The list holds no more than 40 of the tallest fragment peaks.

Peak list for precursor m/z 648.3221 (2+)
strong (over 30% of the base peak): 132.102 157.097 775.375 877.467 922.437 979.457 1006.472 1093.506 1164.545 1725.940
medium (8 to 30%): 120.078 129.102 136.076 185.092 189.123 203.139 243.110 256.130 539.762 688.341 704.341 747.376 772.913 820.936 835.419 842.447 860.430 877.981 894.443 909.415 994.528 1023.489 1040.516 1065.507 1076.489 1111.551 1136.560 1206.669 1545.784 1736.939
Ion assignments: 132.102 y1 +L, 203.139 y2 +A, 1040.516 y9, 1111.551 y10 +A, 185.092 b2 +SP, 256.130 b3 +A, 704.341 b6 +YRE, 775.375 b7 +A, 922.437 b8 +F, 979.457 b9 +G, 1093.506 b10 +N, 1164.545 b11 +A, 860.430 y8-NH3, 1023.489 y9-NH3, 1076.489 b10-NH3, 157.097 a2, 747.376 a7, 894.443 a8, 1065.507 a10, 243.110 internal GNA, 688.341 internal PAYREA, 120.078 immonium F, 136.076 immonium Y
Proposed peptide: SPAYREAFGNAL
ID confidence: 0.99
Modifications: none
Chemical formula: C58H86N16O18
Error: -0.7 ppm
Share of listed intensity explained: 66%
Cleavages seen: 8 of 11
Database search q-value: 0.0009
Protein: GSK3B-interacting protein (GSKIP, Q9P0R6)
Neutral mass: 1294.630 Da
Order not fixed by the main ion series: S1-P2, Y4-E6

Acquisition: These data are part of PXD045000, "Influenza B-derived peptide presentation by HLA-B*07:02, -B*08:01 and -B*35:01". The sample originates from Homo sapiens. The spectra come from peptides that were not subjected to protease digestion. Measured on Q Exactive.